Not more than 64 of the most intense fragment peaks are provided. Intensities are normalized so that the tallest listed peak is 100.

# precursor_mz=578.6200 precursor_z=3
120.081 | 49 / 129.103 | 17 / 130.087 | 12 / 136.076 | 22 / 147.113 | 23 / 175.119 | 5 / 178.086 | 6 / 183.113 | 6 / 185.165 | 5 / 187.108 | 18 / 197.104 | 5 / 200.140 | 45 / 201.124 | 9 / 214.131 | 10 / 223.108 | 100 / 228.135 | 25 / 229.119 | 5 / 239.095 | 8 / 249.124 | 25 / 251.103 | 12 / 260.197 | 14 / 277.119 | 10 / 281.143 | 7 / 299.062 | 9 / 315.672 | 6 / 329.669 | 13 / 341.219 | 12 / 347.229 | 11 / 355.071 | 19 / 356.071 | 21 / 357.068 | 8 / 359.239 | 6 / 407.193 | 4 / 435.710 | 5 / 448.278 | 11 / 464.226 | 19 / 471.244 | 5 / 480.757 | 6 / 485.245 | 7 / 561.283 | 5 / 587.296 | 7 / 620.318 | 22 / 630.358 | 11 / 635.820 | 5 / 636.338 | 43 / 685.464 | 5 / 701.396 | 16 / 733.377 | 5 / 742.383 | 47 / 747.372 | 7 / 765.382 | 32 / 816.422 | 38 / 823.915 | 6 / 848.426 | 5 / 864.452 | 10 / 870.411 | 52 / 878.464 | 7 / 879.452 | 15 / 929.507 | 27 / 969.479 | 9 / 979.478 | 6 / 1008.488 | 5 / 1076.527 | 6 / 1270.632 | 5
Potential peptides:
1. SYGRPPPDVEGMTSLK	0.99
PTMs: none
Precursor error: -4.2 ppm
Backbone bonds with an ion: 13 of 15
Source protein: Serine/arginine-rich splicing factor 2 (SRSF2, Q01130)
Position in protein: 2-17
Observed mass: 1732.838 Da
Stretches of unproven order: G3-R4, G11-M12
Interpreted peaks:
120.081 | 49 <?> / 129.103 | 17 <y1-H2O> / 130.087 | 12 <y1-NH3> / 136.076 | 22 <immonium Y> / 147.113 | 23 <y1> / 175.119 | 5 <?> / 178.086 | 6 <?> / 183.113 | 6 <int(SL-H2O)> / 185.165 | 5 <?> / 187.108 | 18 <?> / 197.104 | 5 <?> / 200.140 | 45 <?> / 201.124 | 9 <int(SL)> / 214.131 | 10 <int(GR)> / 223.108 | 100 <a2> / 228.135 | 25 <?> / 229.119 | 5 <int(VE)> / 239.095 | 8 <?> / 249.124 | 25 <?> / 251.103 | 12 <b2> / 260.197 | 14 <y2> / 277.119 | 10 <?> / 281.143 | 7 <b5^2> / 299.062 | 9 <?> / 315.672 | 6 <?> / 329.669 | 13 <b6^2> / 341.219 | 12 <?> / 347.229 | 11 <y3> / 355.071 | 19 <?> / 356.071 | 21 <?> / 357.068 | 8 <?> / 359.239 | 6 <?> / 407.193 | 4 <int(PPPD)> / 435.710 | 5 <b8^2> / 448.278 | 11 <y4> / 464.226 | 19 <b4> / 471.244 | 5 <?> / 480.757 | 6 <?> / 485.245 | 7 <b9^2> / 561.283 | 5 <b5> / 587.296 | 7 <y11^2> / 620.318 | 22 <?> / 630.358 | 11 <?> / 635.820 | 5 <y12^2> / 636.338 | 43 <y6> / 685.464 | 5 <?> / 701.396 | 16 <?> / 733.377 | 5 <y14-H2O^2> / 742.383 | 47 <y14^2> / 747.372 | 7 <y7-H2O> / 765.382 | 32 <y7> / 816.422 | 38 <?> / 823.915 | 6 <y15^2> / 848.426 | 5 <?> / 864.452 | 10 <y8> / 870.411 | 52 <b8> / 878.464 | 7 <?> / 879.452 | 15 <?> / 929.507 | 27 <?> / 969.479 | 9 <b9> / 979.478 | 6 <y9> / 1008.488 | 5 <?> / 1076.527 | 6 <y10> / 1270.632 | 5 <y12>

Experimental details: The biological material was derived from Homo sapiens. The sample: strain: K562; material: cultured cells; fraction: SCX fraction 1; method: Q Exactive, label-free. The protease used was trypsin. The peptide ions were fragmented by HCD.